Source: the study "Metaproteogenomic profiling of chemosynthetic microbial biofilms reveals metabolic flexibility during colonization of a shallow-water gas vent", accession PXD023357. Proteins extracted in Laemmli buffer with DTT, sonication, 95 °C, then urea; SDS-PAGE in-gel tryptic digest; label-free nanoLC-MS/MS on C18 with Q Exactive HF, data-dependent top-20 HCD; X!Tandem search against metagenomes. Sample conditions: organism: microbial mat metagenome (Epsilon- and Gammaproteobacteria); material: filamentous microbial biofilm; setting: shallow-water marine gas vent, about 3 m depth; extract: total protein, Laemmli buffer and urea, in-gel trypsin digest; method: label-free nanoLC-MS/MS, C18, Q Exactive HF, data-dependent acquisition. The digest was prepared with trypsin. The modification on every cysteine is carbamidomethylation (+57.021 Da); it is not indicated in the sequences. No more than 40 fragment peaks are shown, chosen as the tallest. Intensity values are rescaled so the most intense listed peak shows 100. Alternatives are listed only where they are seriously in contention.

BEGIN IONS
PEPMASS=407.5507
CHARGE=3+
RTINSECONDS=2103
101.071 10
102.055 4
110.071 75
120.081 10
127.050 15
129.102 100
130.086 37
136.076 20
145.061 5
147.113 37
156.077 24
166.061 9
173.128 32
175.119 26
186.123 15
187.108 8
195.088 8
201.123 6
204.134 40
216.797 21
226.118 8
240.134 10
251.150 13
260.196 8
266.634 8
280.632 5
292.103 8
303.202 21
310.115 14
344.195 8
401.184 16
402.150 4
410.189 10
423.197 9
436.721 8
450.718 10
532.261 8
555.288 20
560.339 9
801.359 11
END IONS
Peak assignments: {"y1 +K": 147.113, "y2 +G": 204.134, "y3 +V": 303.202, "y6 +GTV": 560.339, "b3 +GDH": 310.115, "b4 +L": 423.197, "b5^2+ +H": 280.632, "b8^2+ +TGT": 410.189, "y1-18": 129.102, "y1-17": 130.086, "y2-18": 186.123, "y2-17": 187.108, "b3-18": 292.103, "b8-18": 801.359, "b8-18^2+": 401.184, "b9-18^2+": 450.718, "a2": 145.061, "int TV-28": 173.128, "int TV": 201.123, "int HL": 251.150, "H immonium": 110.071}
Proposed sequence: GDHLHTGTVVGK
Probability: 0.99
Modifications: none | Bonds covered: 8 of 11 | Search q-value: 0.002 | Measured neutral mass: 1219.630 Da | Termini: one end was not made by the enzyme